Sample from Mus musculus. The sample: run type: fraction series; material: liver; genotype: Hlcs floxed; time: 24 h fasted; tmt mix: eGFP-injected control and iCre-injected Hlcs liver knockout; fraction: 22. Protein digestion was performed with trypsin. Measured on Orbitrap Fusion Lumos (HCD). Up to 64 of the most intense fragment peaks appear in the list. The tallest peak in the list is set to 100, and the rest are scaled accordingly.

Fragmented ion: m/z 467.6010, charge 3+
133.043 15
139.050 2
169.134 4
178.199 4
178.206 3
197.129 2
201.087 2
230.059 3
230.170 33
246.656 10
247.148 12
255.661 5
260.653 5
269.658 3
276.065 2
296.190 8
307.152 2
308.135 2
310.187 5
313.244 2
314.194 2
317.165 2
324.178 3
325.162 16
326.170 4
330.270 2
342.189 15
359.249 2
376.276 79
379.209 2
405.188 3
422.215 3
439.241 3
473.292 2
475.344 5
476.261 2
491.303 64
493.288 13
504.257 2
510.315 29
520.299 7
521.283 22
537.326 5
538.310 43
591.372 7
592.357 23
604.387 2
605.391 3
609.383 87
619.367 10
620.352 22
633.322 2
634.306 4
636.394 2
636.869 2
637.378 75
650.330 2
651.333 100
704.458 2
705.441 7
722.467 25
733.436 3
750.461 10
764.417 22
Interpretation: QGRPVVIC(cam)DK(tmt)
Assignment confidence: 0.99
Molecular formula: C57[13C]4H106N17[15N]O17S; Monoisotopic mass: 1399.7809 Da; Precursor error: +0.2 ppm; Cleavages seen: 8 of 9; Protein: Glutamine--fructose-6-phosphate aminotransferase [isomerizing] 1 (Gfpt1, P47856); Protein positions: 629-638; Taxon: Mus musculus; Observed mass: 1399.781 Da
What each peak is: [(133.043, "imm. C(cam)"), (169.134, "PV-CO internal"), (197.129, "PV internal"), (230.170, "tag ion"), (260.653, "b5-H2O++"), (269.658, "b5++"), (276.065, "C(cam)D internal"), (310.187, "b6-H2O++"), (314.194, "a3"), (317.165, "y3-H2O++"), (324.178, "b3-H2O"), (325.162, "b3-NH3"), (326.170, "y3++"), (342.189, "b3"), (359.249, "y1-NH3"), (376.276, "y1"), (422.215, "b4-NH3"), (439.241, "b4"), (473.292, "y2-H2O"), (491.303, "y2"), (504.257, "b9-H2O++"), (510.315, "a5"), (520.299, "b5-H2O"), (521.283, "b5-NH3"), (538.310, "b5"), (609.383, "a6"), (619.367, "b6-H2O"), (620.352, "b6-NH3"), (633.322, "y3-H2O"), (634.306, "y3-NH3"), (636.869, "y9++"), (637.378, "b6"), (651.333, "y3"), (722.467, "a7"), (733.436, "b7-NH3"), (750.461, "b7"), (764.417, "y4")]